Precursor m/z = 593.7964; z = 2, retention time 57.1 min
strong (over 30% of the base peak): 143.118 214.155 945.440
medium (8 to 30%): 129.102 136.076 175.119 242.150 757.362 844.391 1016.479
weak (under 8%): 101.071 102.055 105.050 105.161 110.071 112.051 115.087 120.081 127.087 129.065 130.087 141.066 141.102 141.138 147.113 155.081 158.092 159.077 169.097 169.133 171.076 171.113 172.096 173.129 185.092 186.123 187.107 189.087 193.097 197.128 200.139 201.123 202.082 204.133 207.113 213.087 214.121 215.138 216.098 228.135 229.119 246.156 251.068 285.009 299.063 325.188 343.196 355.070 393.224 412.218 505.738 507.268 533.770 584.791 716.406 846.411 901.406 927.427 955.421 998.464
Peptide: [Carbamidomethyl]-LATSYSNFAR
Confidence: moderate, 80%
Measured neutral mass: 1185.578 Da
Assignments: imm F = 120.08, imm Y = 136.08, a1+ = 143.12, y1-NH3+ = 158.09, int TS-H2O = 171.08, b1+ = 171.11, y1+ = 175.12, int TS = 189.09, int SN = 202.08, a2+ = 214.16, b2+ = 242.15, y2+ = 246.16, b3-H2O+ = 325.19, b3+ = 343.20, y3+ = 393.22, b4-H2O+ = 412.22, y4+ = 507.27, parent-H2O++ = 584.79, y6+ = 757.36, y7+ = 844.39, y8-H2O+ = 927.43, y8+ = 945.44, y9-H2O+ = 998.46, y9+ = 1016.48

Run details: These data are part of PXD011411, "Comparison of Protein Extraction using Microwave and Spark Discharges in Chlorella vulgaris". The sample material stems from Chlorella vulgaris. The sample: material: whole cells; treatment: spark discharge; extract: pellet; time: directly processed. The digest was prepared with trypsin. Fragmentation: HCD; instrument: Q Exactive.